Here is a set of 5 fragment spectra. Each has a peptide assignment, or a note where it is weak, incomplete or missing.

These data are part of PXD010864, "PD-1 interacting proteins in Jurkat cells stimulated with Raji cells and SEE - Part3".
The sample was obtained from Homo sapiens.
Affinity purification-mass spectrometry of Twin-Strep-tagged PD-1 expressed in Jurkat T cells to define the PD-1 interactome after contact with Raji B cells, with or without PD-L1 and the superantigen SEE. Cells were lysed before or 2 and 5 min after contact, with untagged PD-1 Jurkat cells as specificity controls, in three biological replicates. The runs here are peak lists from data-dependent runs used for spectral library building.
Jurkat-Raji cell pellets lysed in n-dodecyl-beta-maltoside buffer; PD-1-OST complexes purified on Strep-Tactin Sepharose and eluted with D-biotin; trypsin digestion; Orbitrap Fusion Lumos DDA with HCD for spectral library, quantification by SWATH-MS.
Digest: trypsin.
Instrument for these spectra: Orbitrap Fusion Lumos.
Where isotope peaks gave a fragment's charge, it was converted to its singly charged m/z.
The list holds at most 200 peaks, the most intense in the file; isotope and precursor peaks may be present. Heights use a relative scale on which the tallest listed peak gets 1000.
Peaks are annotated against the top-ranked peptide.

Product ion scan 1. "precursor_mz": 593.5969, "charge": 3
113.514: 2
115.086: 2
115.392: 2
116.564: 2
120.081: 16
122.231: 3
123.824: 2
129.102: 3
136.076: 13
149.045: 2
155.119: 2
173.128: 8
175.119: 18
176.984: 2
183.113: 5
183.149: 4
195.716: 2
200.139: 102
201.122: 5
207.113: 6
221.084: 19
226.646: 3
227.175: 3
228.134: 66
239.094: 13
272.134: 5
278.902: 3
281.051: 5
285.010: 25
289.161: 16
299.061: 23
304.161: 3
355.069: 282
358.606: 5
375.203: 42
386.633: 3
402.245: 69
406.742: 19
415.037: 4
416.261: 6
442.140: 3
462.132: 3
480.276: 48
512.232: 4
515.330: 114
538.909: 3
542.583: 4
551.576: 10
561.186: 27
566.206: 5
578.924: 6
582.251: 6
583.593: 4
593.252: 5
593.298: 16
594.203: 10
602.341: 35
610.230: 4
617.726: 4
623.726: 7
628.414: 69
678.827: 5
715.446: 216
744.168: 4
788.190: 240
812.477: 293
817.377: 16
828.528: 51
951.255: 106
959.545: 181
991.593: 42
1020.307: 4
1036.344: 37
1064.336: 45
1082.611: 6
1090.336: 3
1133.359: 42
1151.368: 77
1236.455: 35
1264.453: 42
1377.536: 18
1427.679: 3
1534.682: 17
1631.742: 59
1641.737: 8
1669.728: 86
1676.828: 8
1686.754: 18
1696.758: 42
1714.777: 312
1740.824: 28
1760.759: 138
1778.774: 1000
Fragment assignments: 175.119 = y1 | 289.161 = y2 | 402.245 = y3 | 515.330 = y4 | 628.414 = y5 | 715.446 = y6 | 828.528 = y7 | 991.593 = y8 | 1534.682 = y12 | 512.232 = y12^3+ | 1631.742 = y13 | 788.190 = b6 | 951.255 = b7 | 1064.336 = b8 | 1151.368 = b9 | 1264.453 = b10 | 1377.536 = b11 | 272.134 = y2-NH3 | 678.827 = y11-H2O^2+ | 1133.359 = b9-H2O | 1036.344 = a8 | 1236.455 = a10 | 1778.774 = precursor | 136.076 = imm(Y)
Top candidate: M[+15.9949]PC[+57.0215]TEDYLSLILNR, carrying a calcium ion in place of two protons (+37.947 Da) at an undetermined site 90%
Organism: Bos taurus; Measured neutral mass: 1777.769 Da

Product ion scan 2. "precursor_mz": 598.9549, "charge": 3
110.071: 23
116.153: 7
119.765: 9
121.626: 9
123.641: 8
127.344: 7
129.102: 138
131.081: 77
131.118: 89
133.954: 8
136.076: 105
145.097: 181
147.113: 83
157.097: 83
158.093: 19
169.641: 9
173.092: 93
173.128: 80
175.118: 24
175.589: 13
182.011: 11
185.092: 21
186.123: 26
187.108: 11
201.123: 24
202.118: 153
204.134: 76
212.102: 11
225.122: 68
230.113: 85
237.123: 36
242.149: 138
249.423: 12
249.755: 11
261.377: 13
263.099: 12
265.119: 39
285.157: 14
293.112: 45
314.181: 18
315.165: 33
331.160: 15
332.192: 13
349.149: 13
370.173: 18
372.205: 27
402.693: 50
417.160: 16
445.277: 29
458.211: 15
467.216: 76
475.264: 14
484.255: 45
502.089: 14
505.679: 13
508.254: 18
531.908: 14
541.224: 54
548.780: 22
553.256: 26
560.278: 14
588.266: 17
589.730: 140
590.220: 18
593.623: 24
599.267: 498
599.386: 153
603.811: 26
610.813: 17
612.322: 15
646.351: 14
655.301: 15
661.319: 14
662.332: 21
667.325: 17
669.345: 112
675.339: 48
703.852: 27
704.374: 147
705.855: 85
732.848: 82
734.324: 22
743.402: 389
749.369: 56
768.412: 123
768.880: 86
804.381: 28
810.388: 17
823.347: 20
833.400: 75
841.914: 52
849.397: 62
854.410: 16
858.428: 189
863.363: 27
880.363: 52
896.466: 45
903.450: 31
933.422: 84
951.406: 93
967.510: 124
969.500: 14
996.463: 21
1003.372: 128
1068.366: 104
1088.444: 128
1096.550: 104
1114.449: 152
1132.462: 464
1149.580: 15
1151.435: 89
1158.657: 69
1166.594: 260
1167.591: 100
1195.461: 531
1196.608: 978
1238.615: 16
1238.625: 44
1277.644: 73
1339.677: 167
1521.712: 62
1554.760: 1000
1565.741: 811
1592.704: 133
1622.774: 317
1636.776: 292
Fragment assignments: -
Top candidate: not identified
Measured neutral mass: 1793.843 Da

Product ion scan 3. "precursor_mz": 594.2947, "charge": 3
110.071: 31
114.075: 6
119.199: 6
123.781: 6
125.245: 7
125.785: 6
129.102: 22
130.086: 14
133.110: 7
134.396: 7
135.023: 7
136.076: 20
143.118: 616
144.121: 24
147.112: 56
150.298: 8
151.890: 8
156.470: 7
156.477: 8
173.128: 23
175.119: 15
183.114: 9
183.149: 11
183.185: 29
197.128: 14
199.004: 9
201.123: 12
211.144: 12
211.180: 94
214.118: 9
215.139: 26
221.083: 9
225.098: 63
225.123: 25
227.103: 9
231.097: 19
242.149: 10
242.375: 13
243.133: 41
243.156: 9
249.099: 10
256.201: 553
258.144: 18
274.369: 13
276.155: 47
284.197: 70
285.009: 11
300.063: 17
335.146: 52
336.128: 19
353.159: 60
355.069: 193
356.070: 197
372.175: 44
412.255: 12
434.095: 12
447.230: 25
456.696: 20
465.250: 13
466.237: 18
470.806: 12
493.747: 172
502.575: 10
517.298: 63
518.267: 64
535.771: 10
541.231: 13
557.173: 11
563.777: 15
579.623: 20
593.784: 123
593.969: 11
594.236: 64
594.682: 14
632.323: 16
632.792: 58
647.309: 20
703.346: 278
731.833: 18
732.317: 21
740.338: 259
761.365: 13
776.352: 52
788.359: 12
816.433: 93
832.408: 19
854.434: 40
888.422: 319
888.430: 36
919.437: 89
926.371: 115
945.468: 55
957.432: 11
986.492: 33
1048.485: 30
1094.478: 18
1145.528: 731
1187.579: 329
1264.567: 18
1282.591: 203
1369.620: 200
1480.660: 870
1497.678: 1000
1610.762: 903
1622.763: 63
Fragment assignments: 147.112 = y1 | 276.155 = y2 | 517.298 = y4 | 632.323 = y5 | 761.365 = y6 | 832.408 = y7 | 919.437 = y8 | 1048.485 = y9 | 1145.528 = y10 | 1282.591 = y11 | 1369.620 = y12 | 1497.678 = y13 | 1610.762 = y14 | 284.197 = b2 | 412.255 = b3 | 1264.567 = b11 | 632.792 = b11^2+ | 129.102 = y1-H2O | 130.086 = y1-NH3 | 258.144 = y2-H2O | 1480.660 = y13-NH3 | 740.338 = y13-H2O^2+ | 466.237 = b8-H2O^2+ | 143.118 = a1 | 256.201 = a2 | 225.098 = int(SH) | 227.103 = int(PE) | 242.149 = int(IQ) | 335.146 = int(QSH-H2O) | 353.159 = int(QSH) | 110.071 = imm(H) | 144.121 = a1 M+1
Top candidate: [+57.0215]-LIQSHPESAEDLQEK 85%
Elemental formula: C75H121N21O29; Calculated monoisotopic mass: 1779.8639 Da; Organism: Homo sapiens; Measured neutral mass: 1779.862 Da

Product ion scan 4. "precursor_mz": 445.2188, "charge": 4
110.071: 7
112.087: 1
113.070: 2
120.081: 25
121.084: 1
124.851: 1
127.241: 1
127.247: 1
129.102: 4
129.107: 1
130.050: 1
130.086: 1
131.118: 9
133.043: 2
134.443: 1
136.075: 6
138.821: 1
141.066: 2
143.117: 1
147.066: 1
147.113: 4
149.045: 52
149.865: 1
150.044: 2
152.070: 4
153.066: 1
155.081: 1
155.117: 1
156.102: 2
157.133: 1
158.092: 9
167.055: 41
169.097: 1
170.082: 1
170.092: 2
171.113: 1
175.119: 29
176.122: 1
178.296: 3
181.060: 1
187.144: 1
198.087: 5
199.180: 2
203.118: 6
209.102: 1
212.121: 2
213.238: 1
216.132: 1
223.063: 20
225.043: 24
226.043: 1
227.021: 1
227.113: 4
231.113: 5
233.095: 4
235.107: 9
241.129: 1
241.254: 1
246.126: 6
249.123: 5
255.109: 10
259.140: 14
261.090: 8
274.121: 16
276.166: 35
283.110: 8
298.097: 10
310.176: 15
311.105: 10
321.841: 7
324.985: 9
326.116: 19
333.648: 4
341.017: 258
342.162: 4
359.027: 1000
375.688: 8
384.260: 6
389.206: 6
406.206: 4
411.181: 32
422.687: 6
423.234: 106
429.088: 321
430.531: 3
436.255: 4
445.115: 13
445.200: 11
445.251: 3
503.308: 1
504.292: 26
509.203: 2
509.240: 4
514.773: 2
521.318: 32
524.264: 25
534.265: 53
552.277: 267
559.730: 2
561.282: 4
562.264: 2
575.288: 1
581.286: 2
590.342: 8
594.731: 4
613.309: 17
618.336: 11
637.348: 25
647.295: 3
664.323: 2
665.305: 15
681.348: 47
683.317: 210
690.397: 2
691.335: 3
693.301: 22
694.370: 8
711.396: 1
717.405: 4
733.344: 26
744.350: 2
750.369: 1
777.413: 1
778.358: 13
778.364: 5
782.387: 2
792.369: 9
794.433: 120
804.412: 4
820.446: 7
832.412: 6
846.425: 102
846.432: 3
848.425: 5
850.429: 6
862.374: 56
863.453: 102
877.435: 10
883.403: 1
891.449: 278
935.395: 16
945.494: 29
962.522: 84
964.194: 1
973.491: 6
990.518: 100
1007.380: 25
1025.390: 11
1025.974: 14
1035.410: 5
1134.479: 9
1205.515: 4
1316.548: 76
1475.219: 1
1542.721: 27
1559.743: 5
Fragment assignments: -
Top candidate: no peptide assigned
Measured neutral mass: 1776.846 Da

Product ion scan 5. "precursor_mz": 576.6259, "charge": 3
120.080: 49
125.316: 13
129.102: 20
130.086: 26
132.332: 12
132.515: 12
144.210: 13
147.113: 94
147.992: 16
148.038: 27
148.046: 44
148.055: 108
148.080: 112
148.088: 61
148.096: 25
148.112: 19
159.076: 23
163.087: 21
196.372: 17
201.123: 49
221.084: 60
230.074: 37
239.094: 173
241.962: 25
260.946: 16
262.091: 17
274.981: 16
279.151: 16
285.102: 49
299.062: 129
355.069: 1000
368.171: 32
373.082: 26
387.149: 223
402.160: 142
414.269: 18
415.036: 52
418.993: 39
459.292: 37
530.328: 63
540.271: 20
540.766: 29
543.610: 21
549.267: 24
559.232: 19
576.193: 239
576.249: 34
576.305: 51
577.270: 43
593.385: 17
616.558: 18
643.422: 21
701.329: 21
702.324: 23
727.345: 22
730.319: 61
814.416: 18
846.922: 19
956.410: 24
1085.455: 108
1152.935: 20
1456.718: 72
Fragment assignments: 147.113 = y1 | 459.292 = y4 | 530.328 = y5 | 1456.718 = y12 | 159.076 = b2 | 956.410 = b8 | 1085.455 = b9 | 129.102 = y1-H2O | 130.086 = y1-NH3
Top candidate: TGLC[+57.0215]YLPEELAALQK and a sodium ion in place of a proton (+21.982 Da), position not fixed by the fragments 40%
Measured neutral mass: 1726.856 Da